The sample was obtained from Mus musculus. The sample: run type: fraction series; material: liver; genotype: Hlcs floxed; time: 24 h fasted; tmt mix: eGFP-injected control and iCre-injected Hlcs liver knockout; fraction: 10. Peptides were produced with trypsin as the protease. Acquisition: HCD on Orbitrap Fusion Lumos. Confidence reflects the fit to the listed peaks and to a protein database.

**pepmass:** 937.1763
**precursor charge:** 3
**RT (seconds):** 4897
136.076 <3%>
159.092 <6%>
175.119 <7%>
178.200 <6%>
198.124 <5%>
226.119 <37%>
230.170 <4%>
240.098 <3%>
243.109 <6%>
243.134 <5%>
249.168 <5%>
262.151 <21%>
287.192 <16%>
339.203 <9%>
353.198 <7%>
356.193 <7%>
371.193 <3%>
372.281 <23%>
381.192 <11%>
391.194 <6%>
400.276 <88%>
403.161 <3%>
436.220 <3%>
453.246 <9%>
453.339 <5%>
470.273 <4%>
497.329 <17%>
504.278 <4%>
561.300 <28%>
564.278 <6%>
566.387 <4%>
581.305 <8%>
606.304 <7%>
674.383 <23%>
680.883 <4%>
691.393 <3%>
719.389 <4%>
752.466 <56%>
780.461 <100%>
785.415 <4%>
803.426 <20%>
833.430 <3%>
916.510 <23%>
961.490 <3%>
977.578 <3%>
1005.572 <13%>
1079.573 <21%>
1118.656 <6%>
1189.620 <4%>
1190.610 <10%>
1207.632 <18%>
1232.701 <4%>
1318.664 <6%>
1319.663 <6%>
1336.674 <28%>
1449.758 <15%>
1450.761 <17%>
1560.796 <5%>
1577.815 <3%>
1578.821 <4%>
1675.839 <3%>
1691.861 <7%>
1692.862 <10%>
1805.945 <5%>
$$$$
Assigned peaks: [(780.46, "b5"), (400.28, "b2"), (752.47, "a5"), (226.12, "internal PQ"), (561.30, "y5"), (1336.67, "y11"), (674.38, "y6"), (916.51, "y8"), (372.28, "a2"), (262.15, "y2"), (1079.57, "y9"), (803.43, "y7"), (1207.63, "y10"), (497.33, "b3"), (1450.76, "y12 M+1"), (287.19, "b1"), (1449.76, "y12"), (1005.57, "b7"), (381.19, "internal PPW"), (1190.61, "y10-NH3"), (1692.86, "y14 M+1"), (453.25, "internal PQLN"), (339.20, "internal PQL"), (581.31, "internal PQLNQ"), (356.19, "internal QLN"), (1691.86, "y14"), (606.30, "internal PPWPQ"), (175.12, "y1"), (1319.66, "y11-H2O M+1"), (159.09, "imm. W"), (1318.66, "y11-H2O"), (391.19, "y3"), (243.11, "internal NQ"), (1118.66, "b8"), (198.12, "internal PQ-CO"), (243.13, "internal LE"), (1560.80, "y13-NH3"), (504.28, "y4"), (1232.70, "b9"), (230.17, "whole tag"), (1578.82, "y13 M+1"), (785.42, "y7-H2O"), (719.39, "internal PPWPQL"), (1189.62, "y10-H2O"), (977.58, "a7"), (136.08, "imm. Y"), (1577.82, "y13"), (371.19, "internal QLE")]
Match: (+229.16)-GLPPWPQLNQLEQYLEIGLESR
Certainty: very strong, 99%
PTMs: a TMT 6/10/11-plex tag on the N-terminus
Elemental formula: C126[13C]4H202N31[15N]O37
Calculated monoisotopic mass: 2808.5013 Da
Precursor mass error: +2.0 ppm
Share of listed intensity explained: 92%
Cleavages seen: 19 of 21
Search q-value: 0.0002
Protein: Carboxylesterase 3B (Ces3b, Q8VCU1)
Residues: 513-534
Neutral mass: 2808.507 Da
Residues the ladder does not order: P4-W5, P6-Q7